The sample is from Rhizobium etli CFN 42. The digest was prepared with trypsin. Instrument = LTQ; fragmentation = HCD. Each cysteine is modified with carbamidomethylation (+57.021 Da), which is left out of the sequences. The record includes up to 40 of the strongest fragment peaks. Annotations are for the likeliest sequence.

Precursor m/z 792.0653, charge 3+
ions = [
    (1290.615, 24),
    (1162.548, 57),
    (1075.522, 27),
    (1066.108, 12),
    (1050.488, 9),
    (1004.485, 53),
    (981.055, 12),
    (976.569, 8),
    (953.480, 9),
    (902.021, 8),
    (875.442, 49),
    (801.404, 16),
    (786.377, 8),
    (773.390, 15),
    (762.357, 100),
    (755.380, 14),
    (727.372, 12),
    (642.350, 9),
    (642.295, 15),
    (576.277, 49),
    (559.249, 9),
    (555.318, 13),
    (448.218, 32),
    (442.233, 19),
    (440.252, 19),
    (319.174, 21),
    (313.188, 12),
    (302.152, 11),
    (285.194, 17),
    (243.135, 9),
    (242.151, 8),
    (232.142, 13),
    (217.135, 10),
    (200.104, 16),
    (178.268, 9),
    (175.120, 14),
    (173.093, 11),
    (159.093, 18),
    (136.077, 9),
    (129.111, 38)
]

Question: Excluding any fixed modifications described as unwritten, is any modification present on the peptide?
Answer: None.

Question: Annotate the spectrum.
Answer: 175.120 y1 +R; 232.142 y2 +G; 319.174 y3 +S; 448.218 y4 +E; 576.277 y5 +Q; 762.357 y6 +W; 875.442 y7 +L; 1004.485 y8 +E; 1075.522 y9 +A; 1162.548 y10 +S; 1290.615 y11 +Q; 801.404 y14++ +PTL; 200.104 b3 +AGA; 313.188 b4 +I; 442.233 b5 +E; 555.318 b6 +L; 642.350 b7 +S; 773.390 b8 +M; 559.249 y5-NH3; 755.380 b8-H2O; 953.480 b10-H2O; 285.194 a4; 242.151 int(LQ); 243.135 int(IE); 440.252 int(PTLQ); 159.093 imm W

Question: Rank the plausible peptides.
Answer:
1) AGAIELSMPTLQSAELWQESGR: high

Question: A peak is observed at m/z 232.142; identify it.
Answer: Ion: y2. m/z: 232.142. Corresponds to the last 2 residues (GR), charge 1+.

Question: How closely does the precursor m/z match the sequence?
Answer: Taking 792.0618 as the calculated m/z, the error equals +4.5 ppm.